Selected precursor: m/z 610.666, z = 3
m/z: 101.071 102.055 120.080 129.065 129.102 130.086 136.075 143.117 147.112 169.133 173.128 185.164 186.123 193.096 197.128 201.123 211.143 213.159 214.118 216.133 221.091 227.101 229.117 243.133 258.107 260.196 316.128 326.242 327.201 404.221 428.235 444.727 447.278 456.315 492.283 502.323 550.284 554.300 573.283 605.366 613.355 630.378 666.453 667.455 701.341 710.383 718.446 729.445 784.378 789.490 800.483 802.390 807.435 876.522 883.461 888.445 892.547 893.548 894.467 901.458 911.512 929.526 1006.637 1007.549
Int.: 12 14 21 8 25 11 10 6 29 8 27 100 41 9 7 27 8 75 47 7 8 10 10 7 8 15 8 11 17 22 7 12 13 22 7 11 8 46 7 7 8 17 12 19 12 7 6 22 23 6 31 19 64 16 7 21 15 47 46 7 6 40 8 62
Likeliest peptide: SKEEVGATVEAVQELIK [confident]
PTMs: none; Elemental formula: C79H136N20O29; Theoretical neutral mass: 1828.9782 Da; Matched intensity: 25%; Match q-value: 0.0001; Peptide ends: one end was not made by the enzyme; Order taken from the database: S1-K2, E3-V5, G6-A7, E14-L15
Peak identities: 929.526 (y(8)), 800.483 (y(7)), 147.112 (y(1)), 129.102 (y(1)-H2O), 784.378 (b(8)-H2O), 729.445 (y(6)), 802.390 (b(8)), 630.378 (y(5)), 260.196 (y(2)), 102.055 (immonium E), 701.341 (b(7)), 101.071 (immonium Q), 502.323 (y(4)), 130.086 (y(1)-NH3), 613.355 (y(5)-NH3), 573.283 (b(5)), 216.133 (b(2)), 901.458 (b(9)), 911.512 (y(8)-H2O)

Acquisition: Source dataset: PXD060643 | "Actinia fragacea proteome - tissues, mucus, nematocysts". This sample is of Actinia fragacea origin. Conditions of this sample: extract: SDT buffer protein extract, trypsin digest. Protein digestion was performed with trypsin. MS instrument: Q Exactive HF | fragmentation: HCD.